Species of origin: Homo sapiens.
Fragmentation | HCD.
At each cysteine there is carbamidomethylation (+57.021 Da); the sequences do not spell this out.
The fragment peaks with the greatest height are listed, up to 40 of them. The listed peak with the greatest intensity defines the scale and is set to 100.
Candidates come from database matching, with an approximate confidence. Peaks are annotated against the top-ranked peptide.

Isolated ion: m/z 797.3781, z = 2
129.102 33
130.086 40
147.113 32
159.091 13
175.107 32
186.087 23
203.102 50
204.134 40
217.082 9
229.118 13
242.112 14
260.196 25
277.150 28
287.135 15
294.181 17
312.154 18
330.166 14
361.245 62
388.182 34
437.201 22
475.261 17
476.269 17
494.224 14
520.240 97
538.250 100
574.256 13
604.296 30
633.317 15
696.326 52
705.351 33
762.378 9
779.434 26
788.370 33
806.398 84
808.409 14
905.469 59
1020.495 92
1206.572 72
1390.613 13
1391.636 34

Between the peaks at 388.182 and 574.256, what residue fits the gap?
They sit 186.074 apart, and that matches tryptophan (W) (residue mass 186.079).

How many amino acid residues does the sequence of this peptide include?
It contains 14 residues.

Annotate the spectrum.
147.113 -> y1+ | 204.134 -> y2+ | 475.261 -> y4+ | 604.296 -> y5+ | 705.351 -> y6+ | 806.398 -> y7+ | 905.469 -> y8+ | 1020.495 -> y9+ | 1206.572 -> y10+ | 1391.636 -> y12+ | 696.326 -> y12++ | 203.102 -> b2+ | 388.182 -> b4+ | 574.256 -> b5+ | 1390.613 -> b12+ | 129.102 -> y1-H2O+ | 130.086 -> y1-NH3+ | 242.112 -> b3-H2O+ | 175.107 -> a2+ | 186.087 -> internal GQ | 287.135 -> internal TGQ | 159.091 -> imm. W

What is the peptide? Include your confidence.
#1 TTGQWDVTTERDGK - secure, 99%